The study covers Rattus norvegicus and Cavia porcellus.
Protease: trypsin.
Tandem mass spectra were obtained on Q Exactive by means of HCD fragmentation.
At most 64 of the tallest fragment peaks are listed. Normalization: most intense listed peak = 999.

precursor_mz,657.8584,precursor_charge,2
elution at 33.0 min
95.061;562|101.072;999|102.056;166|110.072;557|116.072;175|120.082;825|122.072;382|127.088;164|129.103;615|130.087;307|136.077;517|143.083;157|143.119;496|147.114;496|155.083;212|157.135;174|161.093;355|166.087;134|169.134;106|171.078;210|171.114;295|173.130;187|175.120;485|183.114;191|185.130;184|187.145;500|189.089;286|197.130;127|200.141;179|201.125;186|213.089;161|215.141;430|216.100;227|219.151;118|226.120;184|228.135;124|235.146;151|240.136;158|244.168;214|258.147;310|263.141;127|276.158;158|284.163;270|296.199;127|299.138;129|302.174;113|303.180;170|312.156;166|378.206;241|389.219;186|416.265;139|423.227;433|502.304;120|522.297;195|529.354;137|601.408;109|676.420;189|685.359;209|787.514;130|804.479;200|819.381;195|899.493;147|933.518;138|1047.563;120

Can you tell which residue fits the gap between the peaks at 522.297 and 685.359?
A residue mass of 163.063, that of tyrosine (Y), matches the observed gap of 163.062.

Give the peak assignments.
* 147.11 = y1 +K
* 276.16 = y2 +E
* 423.23 = y3 +F
* 522.30 = y4 +V
* 685.36 = y5 +Y
* 899.49 = y7 +TL
* 189.09 = b2 +TS
* 129.10 = y1-H2O
* 130.09 = y1-NH3
* 258.15 = y2-H2O
* 171.08 = b2-H2O
* 299.14 = b3-H2O
* 161.09 = a2
* 378.21 = int. TLY
* 101.07 = Q immonium
* 102.06 = E immonium
* 120.08 = F immonium
* 136.08 = Y immonium

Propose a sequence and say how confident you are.
TSQVTLYVFEK (high, 99%)

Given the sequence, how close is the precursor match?
The calculated value is m/z 657.8506, and the resulting error is +11.8 ppm.